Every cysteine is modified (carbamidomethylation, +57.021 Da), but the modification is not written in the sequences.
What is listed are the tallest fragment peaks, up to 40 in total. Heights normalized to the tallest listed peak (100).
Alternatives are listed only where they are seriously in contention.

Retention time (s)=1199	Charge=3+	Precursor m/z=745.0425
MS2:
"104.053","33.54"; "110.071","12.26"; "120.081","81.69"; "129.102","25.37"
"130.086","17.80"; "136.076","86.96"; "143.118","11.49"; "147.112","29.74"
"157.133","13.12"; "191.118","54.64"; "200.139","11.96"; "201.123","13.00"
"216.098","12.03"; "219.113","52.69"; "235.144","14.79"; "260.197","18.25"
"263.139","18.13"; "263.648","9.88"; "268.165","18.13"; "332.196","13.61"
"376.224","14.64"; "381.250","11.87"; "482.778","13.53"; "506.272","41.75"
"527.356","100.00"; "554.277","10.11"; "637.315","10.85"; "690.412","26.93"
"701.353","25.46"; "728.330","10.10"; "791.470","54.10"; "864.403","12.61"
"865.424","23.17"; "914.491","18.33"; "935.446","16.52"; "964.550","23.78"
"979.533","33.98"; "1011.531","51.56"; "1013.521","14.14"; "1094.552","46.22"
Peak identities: y1 +K 147.112, y2 +I 260.197, y5 +PGI 527.356, y6 +Y 690.412, y7 +T 791.470, y9 +GM 979.533, y10 +D 1094.552, b2 +AF 219.113, b3 +I 332.196, y1-18 129.102, y1-17 130.086, a2 191.118, int(PGI) 268.165, int(PGII) 381.250, Imm-M 104.053, Imm-F 120.081, Imm-Y 136.076
Match: AFITN[Deamidated]FSMIIDGMTYPGIIK (confidence 80%); AFITNFSMIIDGMTYPGIIK as its M+1 isotope (confidence 10%)
A deamidated peptide is hard to tell from a heavier isotope of the unmodified one.
From protein: Inter-alpha-trypsin inhibitor heavy chain H4 (ITIH4, Q14624) | Position in protein: 77-96

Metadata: The specimen is from Homo sapiens. Plasma or serum proteins digested (trypsin) in an automatable workflow; some samples depleted and fractionated by basic reversed-phase; single-run 20 min gradient LC-MS/MS on Q Exactive instruments with label-free quantification. Recorded for this sample: material: serum. The protease used was trypsin. Ion dissociation was performed by HCD.